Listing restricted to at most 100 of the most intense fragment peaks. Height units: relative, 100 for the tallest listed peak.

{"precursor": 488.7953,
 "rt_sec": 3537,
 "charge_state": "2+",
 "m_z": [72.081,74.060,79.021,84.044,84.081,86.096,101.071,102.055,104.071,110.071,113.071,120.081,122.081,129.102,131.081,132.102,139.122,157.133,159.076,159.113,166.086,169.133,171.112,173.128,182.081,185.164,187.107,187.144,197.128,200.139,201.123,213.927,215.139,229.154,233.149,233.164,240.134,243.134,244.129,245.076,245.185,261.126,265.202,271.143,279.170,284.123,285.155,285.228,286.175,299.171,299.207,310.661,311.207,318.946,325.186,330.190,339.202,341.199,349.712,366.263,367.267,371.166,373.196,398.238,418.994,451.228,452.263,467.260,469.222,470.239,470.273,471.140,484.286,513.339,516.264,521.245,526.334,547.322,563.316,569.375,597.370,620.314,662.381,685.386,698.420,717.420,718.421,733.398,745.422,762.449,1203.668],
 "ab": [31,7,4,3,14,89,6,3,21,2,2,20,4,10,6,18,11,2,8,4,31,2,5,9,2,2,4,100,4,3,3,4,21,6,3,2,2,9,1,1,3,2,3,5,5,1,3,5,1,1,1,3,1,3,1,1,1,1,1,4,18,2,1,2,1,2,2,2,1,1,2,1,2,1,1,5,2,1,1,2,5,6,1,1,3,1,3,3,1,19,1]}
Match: TIAKVGQLF 0.99
Chemical formula: C46H77N11O12
Calculated mass: 975.5753 Da
Mass error: +0.7 ppm
Intensity explained: 59%
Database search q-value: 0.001
Organism: Homo sapiens
Neutral mass: 975.576 Da
Residues the ladder does not order: T1-I2, G6-Q7
Peak identities: Imm-V 72.081, a1 74.060, Imm-Q-NH3 84.044, Imm-K-NH3 84.081, Imm-L/I 86.096, Imm-Q 101.071, Imm-F 120.081, y1 166.086, a2 187.144, b2-H2O 197.128, int(AK) 200.139, b2 215.139, y2 279.170, int(VGQ) 285.155, b3 286.175, int(GQL) 299.171, int(AKV) 299.207, b7-NH3²⁺ 341.199, b7²⁺ 349.712, int(VGQL) 398.238, b5 513.339, y5 563.316, b7 698.420, y7-NH3 745.422, y7 762.449

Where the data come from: The study covers Homo sapiens and Human immunodeficiency virus 1. Sample conditions: strain: CD4.221-C*12:02; material: B lymphoblastoid cells; treatment: HIV-1 NL4-3 infection; genotype: virus wild type; time: 3 days post infection; extract: HLA class I peptides (W6/32 immunoprecipitation); fraction: odd fraction pool. Enzyme field: none; sample not digested. The instrument was Q Exactive HF.